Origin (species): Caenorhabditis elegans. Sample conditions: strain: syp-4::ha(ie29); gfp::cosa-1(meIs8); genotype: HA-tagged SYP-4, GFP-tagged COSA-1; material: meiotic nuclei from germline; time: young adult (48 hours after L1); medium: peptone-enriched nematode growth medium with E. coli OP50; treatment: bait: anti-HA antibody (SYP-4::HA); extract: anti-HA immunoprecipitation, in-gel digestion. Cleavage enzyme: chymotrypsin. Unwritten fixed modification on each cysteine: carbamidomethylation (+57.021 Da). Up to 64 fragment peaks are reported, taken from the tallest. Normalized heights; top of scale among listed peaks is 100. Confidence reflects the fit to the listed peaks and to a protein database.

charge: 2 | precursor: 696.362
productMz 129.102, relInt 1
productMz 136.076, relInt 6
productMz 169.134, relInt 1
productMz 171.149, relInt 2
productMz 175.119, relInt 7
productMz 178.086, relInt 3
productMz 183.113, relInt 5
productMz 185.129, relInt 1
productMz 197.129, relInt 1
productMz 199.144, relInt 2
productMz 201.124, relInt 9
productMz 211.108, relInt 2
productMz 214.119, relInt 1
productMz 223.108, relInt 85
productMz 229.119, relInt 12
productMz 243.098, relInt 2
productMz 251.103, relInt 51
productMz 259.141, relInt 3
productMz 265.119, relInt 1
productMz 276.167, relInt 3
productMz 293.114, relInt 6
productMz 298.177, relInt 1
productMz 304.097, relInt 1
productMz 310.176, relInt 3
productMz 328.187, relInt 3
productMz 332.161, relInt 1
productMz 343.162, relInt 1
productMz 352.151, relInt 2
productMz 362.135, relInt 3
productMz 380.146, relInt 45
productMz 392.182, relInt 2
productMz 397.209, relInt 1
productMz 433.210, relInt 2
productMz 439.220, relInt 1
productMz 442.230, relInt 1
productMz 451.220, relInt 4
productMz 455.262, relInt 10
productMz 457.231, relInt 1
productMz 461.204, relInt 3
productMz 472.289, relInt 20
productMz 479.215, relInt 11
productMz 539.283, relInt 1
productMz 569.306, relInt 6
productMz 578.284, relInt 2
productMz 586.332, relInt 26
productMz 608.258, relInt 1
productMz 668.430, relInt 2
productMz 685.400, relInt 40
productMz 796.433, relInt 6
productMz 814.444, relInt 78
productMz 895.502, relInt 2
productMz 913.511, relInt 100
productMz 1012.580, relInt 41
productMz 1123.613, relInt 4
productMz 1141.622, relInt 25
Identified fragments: 175.119 -> y1 +R, 276.167 -> y2 +T, 472.289 -> y4 +PV, 586.332 -> y5 +N, 685.400 -> y6 +V, 814.444 -> y7 +E, 913.511 -> y8 +V, 1012.580 -> y9 +V, 1141.622 -> y10 +E, 251.103 -> b2 +SY, 380.146 -> b3 +E, 479.215 -> b4 +V, 578.284 -> b5 +V, 259.141 -> y2-17, 455.262 -> y4-17, 569.306 -> y5-17, 796.433 -> y7-18, 895.502 -> y8-18, 1123.613 -> y10-18, 362.135 -> b3-18, 461.204 -> b4-18, 223.108 -> a2, 352.151 -> a3, 451.220 -> a4, 169.134 -> int(PV-28), 171.149 -> int(VV-28), 183.113 -> int(VT-18), 197.129 -> int(PV), 199.144 -> int(VV), 201.124 -> int(VT), 211.108 -> int(EV-18), 214.119 -> int(VN), 229.119 -> int(EV), 265.119 -> int(YE-28), 293.114 -> int(YE), 298.177 -> int(PVT), 310.176 -> int(EVV-18), 328.187 -> int(EVV), 343.162 -> int(EVN), 392.182 -> int(YEV), 442.230 -> int(VEVN), 457.231 -> int(EVVE), 136.076 -> Y immonium
Top candidate: SYEVVEVNPVTR
Certainty: 99%
Competing matches: nothing close
Modifications: none
Theoretical neutral mass: 1390.7092 Da
Backbone bonds with an ion: 9 of 11
From protein: Prostaglandin E synthase 2 (pges-2, Q21925)
Residues: 90-101
Taxon: Caenorhabditis elegans
Measured neutral mass: 1390.709 Da
Termini: one end was not made by the enzyme
Order not fixed by the main ion series: S1-Y2, P9-V10